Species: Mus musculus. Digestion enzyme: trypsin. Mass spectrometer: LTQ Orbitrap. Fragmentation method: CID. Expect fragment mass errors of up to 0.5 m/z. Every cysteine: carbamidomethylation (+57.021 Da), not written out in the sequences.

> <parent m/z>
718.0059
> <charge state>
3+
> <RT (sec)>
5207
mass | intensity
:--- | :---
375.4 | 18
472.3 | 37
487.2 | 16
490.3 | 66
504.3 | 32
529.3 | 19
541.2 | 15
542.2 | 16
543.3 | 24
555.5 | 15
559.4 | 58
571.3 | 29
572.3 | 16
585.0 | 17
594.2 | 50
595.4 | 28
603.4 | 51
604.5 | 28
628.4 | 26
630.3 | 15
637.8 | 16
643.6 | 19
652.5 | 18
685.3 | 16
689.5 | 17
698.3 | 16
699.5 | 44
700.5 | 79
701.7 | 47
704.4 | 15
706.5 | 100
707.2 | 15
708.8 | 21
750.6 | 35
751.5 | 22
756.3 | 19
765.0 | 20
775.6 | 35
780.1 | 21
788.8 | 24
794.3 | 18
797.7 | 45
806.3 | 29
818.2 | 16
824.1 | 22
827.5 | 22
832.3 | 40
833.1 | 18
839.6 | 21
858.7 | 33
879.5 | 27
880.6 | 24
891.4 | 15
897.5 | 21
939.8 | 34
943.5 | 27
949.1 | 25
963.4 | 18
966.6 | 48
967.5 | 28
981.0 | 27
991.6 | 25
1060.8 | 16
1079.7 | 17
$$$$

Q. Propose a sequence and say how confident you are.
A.
- QEMAVCPEQLSEFLDSLR	0.99

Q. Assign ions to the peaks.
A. 375.4 -> y3 | 490.3 -> y4 | 541.2 -> b5-H2O | 559.4 -> b5 | 594.2 -> b10²⁺ | 603.4 -> y5 | 750.6 -> y6 | 751.5 -> y6 iso1 | 775.6 -> b13²⁺ | 797.7 -> y13²⁺ | 832.3 -> b14²⁺ | 879.5 -> y7 | 966.6 -> y8 | 967.5 -> y8 iso1 | 1079.7 -> y9

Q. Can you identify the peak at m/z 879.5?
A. m/z 879.5, ion y7, the last 7 residues (EFLDSLR), charge 1+.

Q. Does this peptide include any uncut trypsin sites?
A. No missed cleavages.

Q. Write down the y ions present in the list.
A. y3, y4, y5, y6, y7, y8, y9 and y13.